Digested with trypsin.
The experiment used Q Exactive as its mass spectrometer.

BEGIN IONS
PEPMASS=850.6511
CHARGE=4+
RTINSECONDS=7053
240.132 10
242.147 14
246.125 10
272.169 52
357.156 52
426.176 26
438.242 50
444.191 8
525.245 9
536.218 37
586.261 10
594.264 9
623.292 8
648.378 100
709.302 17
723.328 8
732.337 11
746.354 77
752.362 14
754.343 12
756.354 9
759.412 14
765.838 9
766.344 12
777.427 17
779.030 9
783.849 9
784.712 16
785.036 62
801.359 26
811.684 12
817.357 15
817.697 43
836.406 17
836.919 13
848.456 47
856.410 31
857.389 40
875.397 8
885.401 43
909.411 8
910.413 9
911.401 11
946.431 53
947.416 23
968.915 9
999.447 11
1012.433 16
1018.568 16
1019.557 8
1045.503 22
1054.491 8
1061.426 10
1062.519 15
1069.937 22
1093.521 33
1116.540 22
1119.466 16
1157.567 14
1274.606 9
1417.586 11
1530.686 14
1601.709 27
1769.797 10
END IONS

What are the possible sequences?
LAGAEEERPGT[+79.9663]PELAPAPMQSAAVAEPLPS[+79.9663]PR, high

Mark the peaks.
| m/z | ion |
|---|---|
| 648.378 | y6-H3PO4 |
| 746.354 | y6 |
| 946.431 | y8 |
| 272.169 | y2 |
| 357.156 | int. PMQ |
| 438.242 | y4-H3PO4 |
| 848.456 | y8-H3PO4 |
| 885.401 | b17^2 |
| 857.389 | y7-H2O |
| 536.218 | y4 |
| 1093.521 | b11-H3PO4 |
| 856.410 | b8 |
| 1601.709 | b15 |
| 801.359 | b15^2 |
| 1116.540 | y10 |
| 1045.503 | y9 |
| 836.406 | b17-H3PO4^2 |
| 777.427 | y7-H3PO4 |
| 709.302 | b13^2 |
| 1018.568 | y10-H3PO4 |
| 242.147 | b3 |
| 752.362 | b15-H3PO4^2 |
| 1530.686 | b14 |
| 766.344 | b14^2 isotope |
| 999.447 | b19^2 |
| 1417.586 | b13 |
| 240.132 | int. APA |
| 586.261 | int. PMQSAA |
| 1769.797 | b17 |
| 765.838 | b14^2 |
| 1274.606 | y12 |
| 525.245 | int. PAPMQ |
| 875.397 | y7 |
| 444.191 | int. PMQS |